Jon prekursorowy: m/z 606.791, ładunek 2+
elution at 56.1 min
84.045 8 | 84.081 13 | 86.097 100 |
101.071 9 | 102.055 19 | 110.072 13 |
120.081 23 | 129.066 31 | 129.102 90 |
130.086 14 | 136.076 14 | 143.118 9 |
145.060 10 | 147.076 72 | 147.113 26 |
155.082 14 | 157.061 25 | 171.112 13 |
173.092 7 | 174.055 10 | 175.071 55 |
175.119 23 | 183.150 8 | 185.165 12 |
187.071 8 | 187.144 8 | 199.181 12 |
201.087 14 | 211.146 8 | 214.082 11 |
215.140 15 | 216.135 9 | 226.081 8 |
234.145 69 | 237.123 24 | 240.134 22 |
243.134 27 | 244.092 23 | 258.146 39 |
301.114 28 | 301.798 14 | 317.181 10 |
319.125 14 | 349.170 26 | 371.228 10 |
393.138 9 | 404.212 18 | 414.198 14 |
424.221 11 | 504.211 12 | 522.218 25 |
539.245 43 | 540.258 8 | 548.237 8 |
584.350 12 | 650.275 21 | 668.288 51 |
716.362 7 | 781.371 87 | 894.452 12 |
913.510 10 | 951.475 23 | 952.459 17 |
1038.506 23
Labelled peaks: y1 +K 147.113 | y2 +S 234.145 | y3 +D 349.170 | y4 +W(kyn) 539.245 | y5 +E 668.288 | y6 +L 781.371 | y7 +L 894.452 | y8 +G 951.475 | y9 +S 1038.506 | b2 +SS 175.071 | b4 +SG 319.125 | y1-H2O 129.102 | y1-NH3 130.086 | y2-H2O 216.135 | y4-NH3 522.218 | y5-H2O 650.275 | b2-H2O 157.061 | b3-H2O 244.092 | b4-H2O 301.114 | b5-H2O 414.198 | a2 147.076 | int(GL-CO) 143.118 | int(SG) 145.060 | int(GL) 171.112 | int(LE-CO) 215.140 | int(SGL-H2O) 240.134 | int(LE) 243.134 | int(SGL) 258.146 | int(SGLL) 371.228 | int(W(kyn)DS) 393.138 | int(LEW(kyn)D) 548.237 | immonium E-H2O 84.045 | immonium K-NH3 84.081 | immonium L/I 86.097 | immonium E 102.055
Peptide candidates:
  SSSGLLEW(kyn)DSK (confidence 90%)
Modified residues: oxidation to kynurenine on W8 | Molecular formula: C51H81N13O21 | Share of listed intensity explained: 74% | Bond coverage: 9 of 10 | Protein: Heterogeneous nuclear ribonucleoprotein L (Hnrnpl, Q8R081) | Residues: 539-549 | Measured neutral mass: 1211.567 Da

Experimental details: The study covers Bos taurus and Mus musculus. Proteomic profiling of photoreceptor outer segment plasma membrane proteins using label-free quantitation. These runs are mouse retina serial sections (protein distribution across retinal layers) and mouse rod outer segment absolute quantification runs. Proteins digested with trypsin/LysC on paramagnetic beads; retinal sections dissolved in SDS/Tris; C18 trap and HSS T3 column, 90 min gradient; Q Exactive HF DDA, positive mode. Digestion was done with trypsin. Spectra from Q Exactive HF, fragmentation method HCD.